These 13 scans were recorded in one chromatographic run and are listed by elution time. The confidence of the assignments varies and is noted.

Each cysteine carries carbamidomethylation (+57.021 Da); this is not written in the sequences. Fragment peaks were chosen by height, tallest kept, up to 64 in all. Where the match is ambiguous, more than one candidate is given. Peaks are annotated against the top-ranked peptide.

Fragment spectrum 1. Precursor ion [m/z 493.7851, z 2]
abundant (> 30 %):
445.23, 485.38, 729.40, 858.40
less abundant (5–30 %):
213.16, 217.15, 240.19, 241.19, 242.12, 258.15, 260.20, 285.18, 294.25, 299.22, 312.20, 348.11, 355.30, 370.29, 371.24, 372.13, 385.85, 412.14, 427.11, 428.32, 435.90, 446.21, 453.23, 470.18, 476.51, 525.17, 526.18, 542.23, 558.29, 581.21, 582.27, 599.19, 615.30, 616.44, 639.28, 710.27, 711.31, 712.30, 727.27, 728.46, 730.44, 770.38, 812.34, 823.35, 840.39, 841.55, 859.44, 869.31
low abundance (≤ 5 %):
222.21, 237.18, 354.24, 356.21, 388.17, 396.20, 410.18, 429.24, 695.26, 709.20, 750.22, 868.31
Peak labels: 260.20 (y2 +LK) | 388.17 (y3 +Q) | 445.23 (y4 +G) | 558.29 (y5 +L) | 615.30 (y6 +G) | 729.40 (y7 +N) | 858.40 (y8 +E) | 258.15 (b2 +KE) | 372.13 (b3 +N) | 542.23 (b5 +GL) | 599.19 (b6 +G) | 727.27 (b7 +Q) | 840.39 (b8 +L) | 370.29 (y3-H2O) | 371.24 (y3-NH3) | 712.30 (y7-NH3) | 354.24 (b3-H2O) | 412.14 (b4-NH3) | 525.17 (b5-NH3) | 581.21 (b6-H2O) | 582.27 (b6-NH3) | 710.27 (b7-NH3) | 823.35 (b8-NH3) | 446.21 (y4 M+1) | 711.31 (b7-NH3 M+1) | 728.46 (b7 M+1) | 730.44 (y7 M+1) | 859.44 (y8 M+1)
Best match: KENGLGQLK
Conf.: 99%
PTMs: none; Error: +0.0 ppm; Bonds covered: 8 of 8; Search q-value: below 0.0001; Order not shown by the fragments: none

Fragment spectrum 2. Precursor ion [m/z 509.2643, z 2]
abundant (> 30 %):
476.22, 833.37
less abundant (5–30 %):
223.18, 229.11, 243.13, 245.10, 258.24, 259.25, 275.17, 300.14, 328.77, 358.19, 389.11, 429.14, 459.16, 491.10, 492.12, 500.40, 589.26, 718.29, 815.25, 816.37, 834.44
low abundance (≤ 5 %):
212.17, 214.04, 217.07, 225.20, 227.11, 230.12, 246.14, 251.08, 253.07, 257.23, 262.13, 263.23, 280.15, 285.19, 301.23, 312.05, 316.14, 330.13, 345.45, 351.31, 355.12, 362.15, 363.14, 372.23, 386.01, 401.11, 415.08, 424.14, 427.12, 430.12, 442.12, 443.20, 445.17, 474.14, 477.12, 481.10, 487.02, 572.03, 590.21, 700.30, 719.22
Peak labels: 275.17 (y2 +QK) | 389.11 (y3 +N) | 476.22 (y4 +S) | 589.26 (y5 +I) | 718.29 (y6 +E) | 833.37 (y7 +D) | 300.14 (b3 +AID) | 429.14 (b4 +E) | 459.16 (y4-NH3) | 700.30 (y6-H2O) | 816.37 (y7-NH3) | 430.12 (b4 M+1) | 477.12 (y4 M+1) | 590.21 (y5 M+1) | 719.22 (y6 M+1) | 834.44 (y7 M+1)
Best match: AIDEISNQK
Conf.: 99%
PTMs: none; Error: +0.2 ppm; Bonds covered: 6 of 8; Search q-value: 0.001; Order not shown by the fragments: A1-I2, Q8-K9

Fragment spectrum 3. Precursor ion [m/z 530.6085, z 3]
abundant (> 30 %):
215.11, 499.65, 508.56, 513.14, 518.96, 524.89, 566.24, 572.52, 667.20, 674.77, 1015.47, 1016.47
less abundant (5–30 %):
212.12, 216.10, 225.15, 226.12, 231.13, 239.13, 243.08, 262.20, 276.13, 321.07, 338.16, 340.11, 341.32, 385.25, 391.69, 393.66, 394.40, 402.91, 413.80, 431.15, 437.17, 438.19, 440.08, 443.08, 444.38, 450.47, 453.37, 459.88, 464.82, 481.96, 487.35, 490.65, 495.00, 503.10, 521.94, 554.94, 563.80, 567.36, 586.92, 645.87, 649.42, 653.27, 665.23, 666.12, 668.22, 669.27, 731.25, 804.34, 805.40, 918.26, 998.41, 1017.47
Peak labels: 338.16 (y2 +YR) | 437.17 (y3 +V) | 566.24 (y4 +E) | 667.20 (y5 +T) | 804.34 (y6 +H) | 402.91 (y6^2) | 918.26 (y7 +N) | 459.88 (y7^2) | 1015.47 (y8 +P) | 508.56 (y8^2) | 572.52 (y9^2 +K) | 645.87 (y10^2 +F) | 431.15 (y10^3) | 674.77 (y11^2 +G) | 243.08 (b2 +EI) | 513.14 (b9^2) | 321.07 (y2-NH3) | 998.41 (y8-NH3) | 225.15 (b2-H2O) | 453.37 (b8-H2O^2) | 215.11 (a2) | 524.89 (parent-H2O^3) | 567.36 (y4 M+1) | 668.22 (y5 M+1) | 1016.47 (y8 M+1)
Best match: EIGFKPNHTEVYR
Conf.: 99%
PTMs: none; Error: +2.4 ppm; Bonds covered: 10 of 12; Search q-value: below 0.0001; Order not shown by the fragments: E1-I2, Y12-R13

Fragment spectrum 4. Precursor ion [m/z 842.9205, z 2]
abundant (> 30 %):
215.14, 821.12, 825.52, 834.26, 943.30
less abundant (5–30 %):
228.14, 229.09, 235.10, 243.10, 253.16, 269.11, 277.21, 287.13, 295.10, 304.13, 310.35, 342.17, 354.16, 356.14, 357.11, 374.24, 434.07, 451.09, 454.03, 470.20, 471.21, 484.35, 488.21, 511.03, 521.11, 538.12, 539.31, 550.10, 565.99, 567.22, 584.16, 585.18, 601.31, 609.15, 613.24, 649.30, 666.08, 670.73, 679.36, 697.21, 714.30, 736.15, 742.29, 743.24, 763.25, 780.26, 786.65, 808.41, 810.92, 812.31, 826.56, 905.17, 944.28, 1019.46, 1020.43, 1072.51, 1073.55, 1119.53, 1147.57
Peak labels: 304.13 (y2 +ER) | 451.09 (y3 +F) | 538.12 (y4 +S) | 666.08 (y5 +Q) | 780.26 (y6 +N) | 943.30 (y7 +Y) | 1072.51 (y8 +E) | 601.31 (y9^2 +E) | 679.36 (y10^2 +R) | 786.65 (y12^2 +TL) | 215.14 (b2 +IT) | 484.35 (b4 +LR) | 613.24 (b5 +E) | 742.29 (b6 +E) | 1019.46 (b8 +YN) | 1147.57 (b9 +Q) | 287.13 (y2-NH3) | 434.07 (y3-NH3) | 521.11 (y4-NH3) | 649.30 (y5-NH3) | 763.25 (y6-NH3) | 834.26 (parent-H2O^2) | 743.24 (b6 M+1) | 944.28 (y7 M+1) | 1020.43 (b8 M+1) | 1073.55 (y8 M+1)
Best match: ITLREEYNQSFER
Conf.: 99%
PTMs: none; Error: +2.8 ppm; Bonds covered: 11 of 12; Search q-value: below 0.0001; Order not shown by the fragments: E12-R13

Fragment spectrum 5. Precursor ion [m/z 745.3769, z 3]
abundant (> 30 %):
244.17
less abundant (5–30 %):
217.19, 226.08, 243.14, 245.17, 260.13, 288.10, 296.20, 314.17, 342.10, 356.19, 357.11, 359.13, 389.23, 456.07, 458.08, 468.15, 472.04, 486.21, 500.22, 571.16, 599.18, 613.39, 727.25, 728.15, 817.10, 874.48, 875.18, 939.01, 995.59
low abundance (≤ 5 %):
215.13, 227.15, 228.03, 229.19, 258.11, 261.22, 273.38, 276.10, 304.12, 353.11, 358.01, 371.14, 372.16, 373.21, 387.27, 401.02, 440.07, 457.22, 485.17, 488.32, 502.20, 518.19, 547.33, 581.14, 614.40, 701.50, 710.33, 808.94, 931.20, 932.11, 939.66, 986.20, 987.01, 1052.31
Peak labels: 359.13 (y3 +LVK) | 488.32 (y4 +E) | 817.10 (y14^2) | 244.17 (b4^2) | 229.19 (y2-NH3) | 217.19 (a2) | 874.48 (y7 or y15^2)
Best match: MIIEDYGGEVPRDRDELVK
Conf.: 90%
PTMs: none; Error: +1.8 ppm; Bonds covered: 4 of 18; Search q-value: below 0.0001; Order not shown by the fragments: M1-E4, Y6-D15, L17-K19

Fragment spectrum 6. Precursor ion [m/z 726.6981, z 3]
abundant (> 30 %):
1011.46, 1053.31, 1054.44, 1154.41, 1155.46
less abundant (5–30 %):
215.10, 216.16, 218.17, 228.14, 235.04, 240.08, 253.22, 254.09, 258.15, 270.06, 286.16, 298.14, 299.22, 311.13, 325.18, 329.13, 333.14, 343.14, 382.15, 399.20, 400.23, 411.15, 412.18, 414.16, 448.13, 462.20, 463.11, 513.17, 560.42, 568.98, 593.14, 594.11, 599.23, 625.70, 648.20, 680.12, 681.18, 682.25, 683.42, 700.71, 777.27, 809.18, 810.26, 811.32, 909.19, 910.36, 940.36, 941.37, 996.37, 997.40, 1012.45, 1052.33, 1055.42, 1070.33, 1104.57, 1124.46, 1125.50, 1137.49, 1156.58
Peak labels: 560.42 (y5) | 1104.57 (y10) | 700.71 (y13^2 +PVV) | 235.04 (b2 +SM[+15.9949]) | 648.20 (b6) | 258.15 (y2-NH3) | 228.14 (y4-H2O^2)
Best match: SM[+15.9949]ENVAMPVVDSENVSVVKK
Conf.: 60%
Other possibilities: SMENVAM[+15.9949]PVVDSENVSVVKK [30%]
The site of the modification is ambiguous.

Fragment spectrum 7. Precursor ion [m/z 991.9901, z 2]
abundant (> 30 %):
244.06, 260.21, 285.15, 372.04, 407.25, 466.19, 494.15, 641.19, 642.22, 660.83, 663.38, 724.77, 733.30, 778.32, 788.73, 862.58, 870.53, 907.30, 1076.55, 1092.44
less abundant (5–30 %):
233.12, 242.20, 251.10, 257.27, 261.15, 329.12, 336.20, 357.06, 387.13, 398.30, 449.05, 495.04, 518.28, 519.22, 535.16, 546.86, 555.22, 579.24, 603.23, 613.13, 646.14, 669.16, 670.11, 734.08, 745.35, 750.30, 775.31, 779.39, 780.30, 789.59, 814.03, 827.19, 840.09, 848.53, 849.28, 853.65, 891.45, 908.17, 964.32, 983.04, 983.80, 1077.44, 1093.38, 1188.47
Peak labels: 260.21 (y2 +LK) | 407.25 (y3 +F) | 535.16 (y4 +Q) | 663.38 (y5 +Q) | 891.45 (y7 +ID) | 1076.55 (y9 +GQ) | 745.35 (y12^2 +FHE) | 814.03 (y13^2 +H) | 870.53 (y14^2 +L) | 244.06 (b3 +AGD) | 357.06 (b4 +L) | 494.15 (b5 +H) | 641.19 (b6 +F) | 907.30 (b8 +HE) | 964.32 (b9 +G) | 1092.44 (b10 +Q) | 546.86 (b10^2) | 660.83 (b12^2 +ID) | 724.77 (b13^2 +Q) | 862.58 (b15^2 +QF) | 242.20 (y2-H2O) | 518.28 (y4-NH3) | 1188.47 (b11-NH3) | 329.12 (a4) | 466.19 (a5) | 750.30 (a7) | 603.23 (y10^2 or b11^2) | 778.32 (y6 or b7) | 983.04 (parent-H2O^2) | 495.04 (b5 M+1) | 642.22 (b6 M+1) | 908.17 (b8 M+1) | 1077.44 (y9 M+1) | 1093.38 (b10 M+1)
Best match: AGDLHFHEGQIDQQFLK
Conf.: 99%
PTMs: none; Error: +0.5 ppm; Bonds covered: 11 of 16; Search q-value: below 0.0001; Order not shown by the fragments: A1-D3, H7-E8, I11-D12, L16-K17

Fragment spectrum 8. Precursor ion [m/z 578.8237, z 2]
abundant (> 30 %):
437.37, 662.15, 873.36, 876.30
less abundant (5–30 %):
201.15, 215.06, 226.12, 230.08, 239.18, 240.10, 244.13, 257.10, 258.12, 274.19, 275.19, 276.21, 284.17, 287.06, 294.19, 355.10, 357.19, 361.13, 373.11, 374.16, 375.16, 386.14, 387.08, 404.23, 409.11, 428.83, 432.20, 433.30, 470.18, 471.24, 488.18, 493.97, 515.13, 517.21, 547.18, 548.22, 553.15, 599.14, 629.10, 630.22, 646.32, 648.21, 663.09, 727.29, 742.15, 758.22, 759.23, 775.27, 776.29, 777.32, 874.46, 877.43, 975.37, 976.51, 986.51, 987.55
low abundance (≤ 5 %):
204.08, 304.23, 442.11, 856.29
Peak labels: 275.19 (y2 +QK) | 404.23 (y3 +E) | 517.21 (y4 +L) | 648.21 (y5 +M) | 776.29 (y6 +Q) | 873.36 (y7 +P) | 437.37 (y7^2) | 986.51 (y8 +L) | 493.97 (y8^2) | 284.17 (b3 +AVL) | 257.10 (y2-H2O) | 258.12 (y2-NH3) | 386.14 (y3-H2O) | 758.22 (y6-H2O) | 856.29 (y7-NH3) | 777.32 (y6 M+1) | 874.46 (y7 M+1) | 987.55 (y8 M+1)
Best match: AVLPQMLEQK
Conf.: 99%
PTMs: none; Error: +0.6 ppm; Bonds covered: 7 of 9; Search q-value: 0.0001; Order not shown by the fragments: A1-V2, Q9-K10

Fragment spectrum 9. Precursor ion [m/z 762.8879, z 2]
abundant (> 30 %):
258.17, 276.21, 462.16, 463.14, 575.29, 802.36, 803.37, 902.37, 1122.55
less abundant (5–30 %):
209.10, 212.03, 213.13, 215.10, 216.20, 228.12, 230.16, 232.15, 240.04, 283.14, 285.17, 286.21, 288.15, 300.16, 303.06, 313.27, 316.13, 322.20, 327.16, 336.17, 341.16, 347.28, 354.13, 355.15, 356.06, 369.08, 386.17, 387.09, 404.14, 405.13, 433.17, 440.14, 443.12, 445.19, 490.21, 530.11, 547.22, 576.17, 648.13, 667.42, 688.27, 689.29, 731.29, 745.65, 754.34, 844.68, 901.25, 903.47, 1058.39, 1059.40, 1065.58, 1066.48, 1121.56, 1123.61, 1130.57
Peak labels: 276.21 (y2 +EK) | 462.16 (y3 +W) | 575.29 (y4 +I) | 688.27 (y5 +L) | 802.36 (y6 +N) | 1121.56 (y9 +GYV) | 303.06 (b3 +SSQ) | 404.14 (b4 +T) | 445.19 (y3-NH3) | 386.17 (b4-H2O) | 387.09 (b4-NH3) | 443.12 (b5-H2O) | 433.17 (a5)
Best match: SSQTGYVNLIWEK
Conf.: 99%
PTMs: none; Error: -0.5 ppm; Bonds covered: 7 of 12; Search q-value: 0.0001; Order not shown by the fragments: S1-Q3, G5-V7, E12-K13

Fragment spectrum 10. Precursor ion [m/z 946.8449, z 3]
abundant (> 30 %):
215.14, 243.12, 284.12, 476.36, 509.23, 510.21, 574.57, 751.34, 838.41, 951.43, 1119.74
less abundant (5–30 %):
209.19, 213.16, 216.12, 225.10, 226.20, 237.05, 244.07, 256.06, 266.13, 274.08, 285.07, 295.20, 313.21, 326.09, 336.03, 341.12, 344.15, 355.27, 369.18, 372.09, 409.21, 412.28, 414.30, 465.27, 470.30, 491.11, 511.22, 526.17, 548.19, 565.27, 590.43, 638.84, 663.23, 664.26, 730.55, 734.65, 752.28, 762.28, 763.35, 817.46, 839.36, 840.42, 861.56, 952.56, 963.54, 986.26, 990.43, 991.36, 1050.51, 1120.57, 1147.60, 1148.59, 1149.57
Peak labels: 284.12 (y2 +HK) | 355.27 (y3 +A) | 412.28 (y4 +G) | 509.23 (y5 +P) | 751.34 (y8 +GGK) | 838.41 (y9 +S) | 951.43 (y10 +L) | 476.36 (y10^2) | 1050.51 (y11 +V) | 1147.60 (y12 +P) | 574.57 (y12^2) | 730.55 (y16^2) | 243.12 (b2 +EL) | 266.13 (y2-H2O) | 225.10 (b2-H2O) | 215.14 (a2) | 510.21 (y5 M+1) | 752.28 (y8 M+1) | 839.36 (y9 M+1) | 952.56 (y10 M+1)
Best match: ELFPDITVHVVEPAGSPVLSGGKPGAHK
Conf.: 90%
PTMs: none; Error: +1.9 ppm; Bonds covered: 11 of 27; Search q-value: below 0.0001; Order not shown by the fragments: E1-L2, F3-E12, P13-S16, G21-K23, H27-K28

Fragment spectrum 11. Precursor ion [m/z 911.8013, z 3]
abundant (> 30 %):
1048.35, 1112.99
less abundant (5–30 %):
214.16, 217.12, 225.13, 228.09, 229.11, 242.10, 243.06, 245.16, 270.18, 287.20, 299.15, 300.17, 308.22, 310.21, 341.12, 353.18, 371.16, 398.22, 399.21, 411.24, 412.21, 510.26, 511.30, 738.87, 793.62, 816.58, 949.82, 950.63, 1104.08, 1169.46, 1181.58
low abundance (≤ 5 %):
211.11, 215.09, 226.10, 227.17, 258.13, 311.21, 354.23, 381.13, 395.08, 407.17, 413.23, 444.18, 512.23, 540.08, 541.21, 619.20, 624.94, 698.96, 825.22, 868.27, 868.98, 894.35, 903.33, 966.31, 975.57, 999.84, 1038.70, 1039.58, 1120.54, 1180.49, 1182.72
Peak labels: 310.21 (y2 +YK) | 411.24 (y3 +T) | 510.26 (y4 +V) | 270.18 (b3 +VAV) | 398.22 (b4 +Q) | 1112.99 (b20^2) | 242.10 (a3)
Best match: VAVQIEPVYSGDSLRPSYFDVTYK
Conf.: 90%
PTMs: none; Error: +4.5 ppm; Bonds covered: 5 of 23; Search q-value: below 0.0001; Order not shown by the fragments: V1-V3, I5-D20, Y23-K24

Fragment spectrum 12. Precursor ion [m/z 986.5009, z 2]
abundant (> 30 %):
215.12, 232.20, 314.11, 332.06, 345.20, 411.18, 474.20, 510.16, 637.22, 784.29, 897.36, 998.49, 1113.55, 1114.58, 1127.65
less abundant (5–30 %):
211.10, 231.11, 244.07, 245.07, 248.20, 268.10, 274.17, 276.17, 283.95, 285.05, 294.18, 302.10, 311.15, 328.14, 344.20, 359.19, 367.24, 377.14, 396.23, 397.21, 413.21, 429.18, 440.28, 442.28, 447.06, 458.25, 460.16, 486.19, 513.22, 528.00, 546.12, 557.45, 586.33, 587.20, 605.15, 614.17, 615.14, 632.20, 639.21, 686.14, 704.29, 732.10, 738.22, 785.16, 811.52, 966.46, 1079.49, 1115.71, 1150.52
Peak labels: 248.20 (y2 +TK) | 411.18 (y3 +Y) | 510.16 (y4 +V) | 639.21 (y5 +E) | 738.22 (y6 +V) | 966.46 (y8 +EV) | 1079.49 (y9 +L) | 1150.52 (y10 +A) | 276.17 (b3 +AGF) | 377.14 (b4 +T) | 231.11 (y2-NH3) | 359.19 (b4-H2O) | 460.16 (b5-H2O) | 632.20 (b7-H2O)
Best match: AGFTTATGDALEVVEVYTK
Conf.: 90%
PTMs: none; Error: +1.8 ppm; Bonds covered: 10 of 18; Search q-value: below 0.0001; Order not shown by the fragments: A1-F3, T5-D9, E12-V13, T18-K19

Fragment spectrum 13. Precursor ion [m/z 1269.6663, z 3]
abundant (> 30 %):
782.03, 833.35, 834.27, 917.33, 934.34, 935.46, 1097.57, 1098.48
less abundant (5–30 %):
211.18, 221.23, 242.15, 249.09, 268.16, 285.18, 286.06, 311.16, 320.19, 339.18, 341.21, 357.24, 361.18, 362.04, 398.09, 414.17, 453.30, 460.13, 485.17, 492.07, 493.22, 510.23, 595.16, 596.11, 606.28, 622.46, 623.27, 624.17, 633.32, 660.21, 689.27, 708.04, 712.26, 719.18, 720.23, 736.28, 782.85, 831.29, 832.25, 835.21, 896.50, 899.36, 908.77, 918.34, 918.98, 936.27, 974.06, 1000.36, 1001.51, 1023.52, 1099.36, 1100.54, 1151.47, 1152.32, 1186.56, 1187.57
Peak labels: 361.18 (y3 +GER) | 460.13 (y4 +V) | 736.28 (y6 +YL) | 833.35 (y7 +P) | 934.34 (y8 +T) | 1097.57 (y9 +Y) | 917.33 (y17^2) | 249.09 (b2 +TF) | 320.19 (b3 +A) | 660.21 (b6 +PNE) | 1151.47 (b10) | 689.27 (b12^2 +LL) | 782.03 (b14^2 +QG) | 362.04 (y3 M+1) | 1098.48 (y9 M+1)
Best match: TFAPNESFEQLLQGVEAIPIGANGLLYTPYLVGER
Conf.: 90%
PTMs: none; Error: +5.4 ppm; Bonds covered: 13 of 34; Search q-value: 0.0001; Order not shown by the fragments: T1-F2, P4-E6, S7-Q10, Q13-G14, V15-I18, P19-L26, Y30-L31, G33-R35

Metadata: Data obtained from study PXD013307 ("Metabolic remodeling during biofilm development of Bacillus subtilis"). Taxon: Bacillus subtilis subsp. subtilis NCIB 3610 = ATCC 6051 = DSM 10. Sample details: strain: NCIB 3610; material: pellicle biofilm cells; time: 28 h. The protease used was trypsin. MS/MS fragmentation: HCD. Fragment tolerance: 0.5 m/z.